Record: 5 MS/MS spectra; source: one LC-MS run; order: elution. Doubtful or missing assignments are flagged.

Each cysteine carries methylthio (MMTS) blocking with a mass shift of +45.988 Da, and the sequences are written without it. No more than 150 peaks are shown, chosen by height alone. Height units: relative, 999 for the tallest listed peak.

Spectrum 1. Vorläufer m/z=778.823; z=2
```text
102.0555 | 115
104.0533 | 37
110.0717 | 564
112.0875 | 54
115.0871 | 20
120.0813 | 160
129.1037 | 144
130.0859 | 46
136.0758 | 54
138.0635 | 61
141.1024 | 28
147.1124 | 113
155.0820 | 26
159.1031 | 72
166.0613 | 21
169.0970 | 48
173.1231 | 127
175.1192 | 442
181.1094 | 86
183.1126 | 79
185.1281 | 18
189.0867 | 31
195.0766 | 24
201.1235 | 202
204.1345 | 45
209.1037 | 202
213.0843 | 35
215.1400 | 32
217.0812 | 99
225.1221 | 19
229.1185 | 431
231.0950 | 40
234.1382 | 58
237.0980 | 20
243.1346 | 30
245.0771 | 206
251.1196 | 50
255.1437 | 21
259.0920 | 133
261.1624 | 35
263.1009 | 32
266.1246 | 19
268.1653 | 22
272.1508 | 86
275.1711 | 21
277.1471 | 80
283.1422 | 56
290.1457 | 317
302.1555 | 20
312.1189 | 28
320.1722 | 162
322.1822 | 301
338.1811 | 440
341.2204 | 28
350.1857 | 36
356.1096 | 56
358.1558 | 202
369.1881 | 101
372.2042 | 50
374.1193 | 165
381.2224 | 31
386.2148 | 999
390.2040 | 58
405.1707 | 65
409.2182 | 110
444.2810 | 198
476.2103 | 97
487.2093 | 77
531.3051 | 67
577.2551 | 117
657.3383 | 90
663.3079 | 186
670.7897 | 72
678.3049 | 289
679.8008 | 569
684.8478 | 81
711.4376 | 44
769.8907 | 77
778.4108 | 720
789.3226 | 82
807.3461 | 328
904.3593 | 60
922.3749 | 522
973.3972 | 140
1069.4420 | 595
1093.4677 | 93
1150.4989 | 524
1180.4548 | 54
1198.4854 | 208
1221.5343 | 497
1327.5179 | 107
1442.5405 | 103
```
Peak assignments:
y1: 175.1192
y2: 290.1457
y3: 405.1707
y4: 476.2103
y5: 577.2551
y6: 678.3049
y7: 807.3461
y8: 922.3749
y9: 1069.4420
y10: 1198.4854
y11: 1327.5179
y12: 1442.5405
b2: 229.1185
b3: 358.1558
b4: 487.2093
y8-18: 904.3593
a2: 201.1235
int. DEE-18: 356.1096
int. DEE: 374.1193
immonium E: 102.0555
immonium R-17: 112.0875
immonium F: 120.0813
Proposed sequence: LDEEFDETTADDR at M+1 [0.99]

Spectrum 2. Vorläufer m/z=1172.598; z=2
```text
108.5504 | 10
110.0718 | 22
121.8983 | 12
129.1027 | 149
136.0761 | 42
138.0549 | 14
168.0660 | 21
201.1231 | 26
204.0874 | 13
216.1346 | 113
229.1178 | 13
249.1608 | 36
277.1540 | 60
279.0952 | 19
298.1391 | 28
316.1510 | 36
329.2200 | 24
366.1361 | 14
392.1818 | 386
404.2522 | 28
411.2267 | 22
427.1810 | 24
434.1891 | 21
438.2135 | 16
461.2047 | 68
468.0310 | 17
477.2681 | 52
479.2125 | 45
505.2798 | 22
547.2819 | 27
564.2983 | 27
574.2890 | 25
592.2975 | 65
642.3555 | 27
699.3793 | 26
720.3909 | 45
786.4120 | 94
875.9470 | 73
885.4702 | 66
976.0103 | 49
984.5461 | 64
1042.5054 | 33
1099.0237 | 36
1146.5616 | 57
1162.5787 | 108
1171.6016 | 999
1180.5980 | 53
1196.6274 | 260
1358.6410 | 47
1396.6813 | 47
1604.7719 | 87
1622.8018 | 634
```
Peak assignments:
y4: 404.2522
y6: 642.3555
y7: 699.3793
y8: 786.4120
y9: 885.4702
y10: 984.5461
y12: 1196.6274
y16: 1622.8018
y17(2+): 875.9470
y19(2+): 976.0103
b2: 277.1540
b3: 392.1818
b5: 592.2975
b6: 720.3909
b10: 1146.5616
b12: 1358.6410
y1-18: 129.1027
b5-18: 574.2890
a2: 249.1608
a5: 564.2983
p-18(2+): 1162.5787
p(2+): 1171.6016
int. LS: 201.1231
int. SK: 216.1346
int. DL: 229.1178
int. YD: 279.0952
int. PEA: 298.1391
int. DLS: 316.1510
int. LSK: 329.2200
int. PDVV: 411.2267
int. PEAE: 427.1810
int. YDLS: 479.2125
immonium H: 110.0718
immonium Y: 136.0761
Proposed sequence: IYDLSKPEAEPDVVSGHTSGIK at M+2 [0.98]

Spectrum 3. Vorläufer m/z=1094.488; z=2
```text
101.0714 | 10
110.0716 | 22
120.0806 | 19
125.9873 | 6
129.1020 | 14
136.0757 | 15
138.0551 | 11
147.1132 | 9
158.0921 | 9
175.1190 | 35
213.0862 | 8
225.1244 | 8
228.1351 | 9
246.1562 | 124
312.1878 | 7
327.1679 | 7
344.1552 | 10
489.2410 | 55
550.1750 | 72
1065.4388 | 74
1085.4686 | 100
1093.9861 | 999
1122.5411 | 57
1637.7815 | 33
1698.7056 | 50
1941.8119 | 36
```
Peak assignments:
y1: 175.1190
y2: 246.1562
y4: 489.2410
y9: 1122.5411
b4: 550.1750
b9: 1065.4388
b16: 1941.8119
y1-17: 158.0921
y3-17: 344.1552
p-17(2+): 1085.4686
p(2+): 1093.9861
immonium Q: 101.0714
immonium Y: 136.0757
Proposed sequence: RCEDTSVIDYELIDQDAR at M+1 [0.90]

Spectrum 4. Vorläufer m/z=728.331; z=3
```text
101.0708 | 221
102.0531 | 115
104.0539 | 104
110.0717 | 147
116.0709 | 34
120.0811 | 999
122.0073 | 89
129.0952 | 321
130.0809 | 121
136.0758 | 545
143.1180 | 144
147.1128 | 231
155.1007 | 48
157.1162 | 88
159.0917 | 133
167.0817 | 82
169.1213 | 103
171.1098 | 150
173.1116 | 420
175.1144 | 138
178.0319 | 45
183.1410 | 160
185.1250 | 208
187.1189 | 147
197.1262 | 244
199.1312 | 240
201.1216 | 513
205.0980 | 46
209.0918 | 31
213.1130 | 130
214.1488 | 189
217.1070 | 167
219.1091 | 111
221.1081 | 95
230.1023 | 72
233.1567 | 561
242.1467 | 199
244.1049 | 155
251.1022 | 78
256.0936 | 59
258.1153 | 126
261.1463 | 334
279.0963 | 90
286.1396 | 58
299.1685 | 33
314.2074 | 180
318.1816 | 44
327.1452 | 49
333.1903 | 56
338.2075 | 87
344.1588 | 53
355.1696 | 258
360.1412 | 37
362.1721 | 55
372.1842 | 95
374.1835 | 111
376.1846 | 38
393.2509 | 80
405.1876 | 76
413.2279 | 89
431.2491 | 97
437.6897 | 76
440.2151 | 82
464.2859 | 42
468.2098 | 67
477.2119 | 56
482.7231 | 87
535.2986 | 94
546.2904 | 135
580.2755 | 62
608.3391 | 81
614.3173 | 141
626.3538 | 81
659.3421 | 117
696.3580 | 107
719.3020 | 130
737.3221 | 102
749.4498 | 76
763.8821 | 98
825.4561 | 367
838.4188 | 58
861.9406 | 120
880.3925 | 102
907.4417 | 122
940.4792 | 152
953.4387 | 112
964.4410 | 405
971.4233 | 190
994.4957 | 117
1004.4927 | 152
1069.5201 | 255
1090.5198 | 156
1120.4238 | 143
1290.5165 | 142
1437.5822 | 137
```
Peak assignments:
y1: 147.1128
y3: 376.1846
y6: 737.3221
y7(2+): 437.6897
y8: 971.4233
y9: 1120.4238
y11: 1290.5165
y12: 1437.5822
y12(2+): 719.3020
y8-18(2+): 477.2119
immonium Q: 101.0708
immonium M: 104.0539
immonium H: 110.0717
immonium F: 120.0811
Proposed sequence: FIQENIFGICPHMTEDNK at M+1 [0.80]

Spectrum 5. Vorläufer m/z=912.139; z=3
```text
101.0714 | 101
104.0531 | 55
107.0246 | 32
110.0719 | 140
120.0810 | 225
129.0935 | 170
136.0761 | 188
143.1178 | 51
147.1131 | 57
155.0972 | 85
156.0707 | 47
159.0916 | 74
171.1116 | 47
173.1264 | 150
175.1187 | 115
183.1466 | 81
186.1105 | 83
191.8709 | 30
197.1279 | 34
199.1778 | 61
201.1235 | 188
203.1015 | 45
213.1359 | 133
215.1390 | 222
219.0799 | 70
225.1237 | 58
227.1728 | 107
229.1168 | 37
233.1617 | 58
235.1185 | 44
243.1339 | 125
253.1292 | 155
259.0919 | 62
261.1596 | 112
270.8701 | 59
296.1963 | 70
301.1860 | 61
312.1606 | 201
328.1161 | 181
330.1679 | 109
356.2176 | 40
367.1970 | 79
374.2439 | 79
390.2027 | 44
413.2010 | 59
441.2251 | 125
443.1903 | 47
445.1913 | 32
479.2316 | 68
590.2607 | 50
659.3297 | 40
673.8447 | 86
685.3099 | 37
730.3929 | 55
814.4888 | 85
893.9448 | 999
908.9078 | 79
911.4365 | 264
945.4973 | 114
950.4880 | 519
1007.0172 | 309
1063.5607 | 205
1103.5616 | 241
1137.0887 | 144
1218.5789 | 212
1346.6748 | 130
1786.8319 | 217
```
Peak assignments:
y1: 175.1187
y8: 945.4973
y10: 1103.5616
y11: 1218.5789
y12: 1346.6748
y12(2+): 673.8447
y13(2+): 730.3929
y16(2+): 893.9448
y17(2+): 950.4880
y18(2+): 1007.0172
y19(2+): 1063.5607
y20(2+): 1137.0887
b2: 243.1339
b3: 330.1679
b2-18: 225.1237
b3-18: 312.1606
b4-18: 443.1903
b5-18: 590.2607
a2: 215.1390
int. GL-28: 143.1178
int. GL: 171.1116
int. LS-28: 173.1264
int. IL-28: 199.1778
int. LS: 201.1235
int. TT: 203.1015
int. SM: 219.0799
int. IL: 227.1728
int. DI: 229.1168
int. FI-28: 233.1617
int. FI: 261.1596
int. FIL: 374.2439
int. LSMF: 479.2316
immonium Q: 101.0714
immonium M: 104.0531
immonium F: 120.0810
Proposed sequence: ELSMFILLPDDIKDGTTGLEQLER at M+1 [0.99]

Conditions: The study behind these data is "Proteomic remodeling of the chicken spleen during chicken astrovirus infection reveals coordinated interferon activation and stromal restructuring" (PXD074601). Source species: Gallus gallus. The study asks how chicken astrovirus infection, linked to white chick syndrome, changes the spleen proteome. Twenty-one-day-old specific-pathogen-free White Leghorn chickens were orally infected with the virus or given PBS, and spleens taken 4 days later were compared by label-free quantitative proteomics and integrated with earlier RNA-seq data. Recorded for this sample: strain: specific-pathogen-free White Leghorn; material: spleen; time: 4 days post-infection. enzyme=trypsin. Data acquired on Q Exactive.